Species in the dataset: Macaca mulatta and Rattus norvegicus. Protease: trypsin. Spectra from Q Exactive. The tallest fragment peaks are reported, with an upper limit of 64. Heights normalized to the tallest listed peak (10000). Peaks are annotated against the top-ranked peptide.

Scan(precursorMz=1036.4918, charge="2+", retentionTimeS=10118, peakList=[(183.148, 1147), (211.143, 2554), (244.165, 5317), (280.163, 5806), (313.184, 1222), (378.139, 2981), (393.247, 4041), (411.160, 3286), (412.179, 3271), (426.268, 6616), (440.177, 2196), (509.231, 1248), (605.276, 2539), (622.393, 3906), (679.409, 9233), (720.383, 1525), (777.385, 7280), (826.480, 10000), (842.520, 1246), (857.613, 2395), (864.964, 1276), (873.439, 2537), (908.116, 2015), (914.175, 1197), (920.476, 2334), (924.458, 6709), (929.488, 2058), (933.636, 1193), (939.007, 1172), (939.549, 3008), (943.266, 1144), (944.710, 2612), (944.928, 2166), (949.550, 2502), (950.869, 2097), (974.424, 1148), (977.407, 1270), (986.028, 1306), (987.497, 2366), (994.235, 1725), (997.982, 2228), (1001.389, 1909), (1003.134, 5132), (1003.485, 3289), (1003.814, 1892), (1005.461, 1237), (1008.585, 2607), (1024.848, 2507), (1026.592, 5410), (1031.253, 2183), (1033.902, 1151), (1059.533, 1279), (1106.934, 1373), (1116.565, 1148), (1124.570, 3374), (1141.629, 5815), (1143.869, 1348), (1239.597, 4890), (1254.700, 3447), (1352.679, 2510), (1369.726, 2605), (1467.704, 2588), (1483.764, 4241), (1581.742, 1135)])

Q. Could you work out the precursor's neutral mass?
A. Using (m/z − 1.00728) × 2, the mass is 2070.969 Da.

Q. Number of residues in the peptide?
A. 18 residues long.

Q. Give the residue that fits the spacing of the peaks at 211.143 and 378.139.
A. Gap 166.996: serine (S) with phosphorylation, residue mass 166.998.

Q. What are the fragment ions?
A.
244.165  y2
411.160  y3
777.385  y7
924.458  y8
1124.570  y10
1239.597  y11
1352.679  y12
1467.704  y13
1581.742  y14
211.143  b2
378.139  b3
605.276  b5
313.184  y3-98
426.268  y4-98
622.393  y6-98
679.409  y7-98
826.480  y8-98
939.549  y9-98
1026.592  y10-98
1141.629  y11-98
1254.700  y12-98
1369.726  y13-98
1483.764  y14-98
280.163  b3-98
393.247  b4-98
183.148  a2
987.497  precursor-98(2+)

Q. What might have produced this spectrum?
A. {"LPS(ph)INDLDSIFGPVLS(ph)PK": 0.99}

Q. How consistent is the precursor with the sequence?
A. The calculated m/z equals 1036.4913; accordingly, the error equals +0.5 ppm.

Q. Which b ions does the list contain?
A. b2, b3 and b5.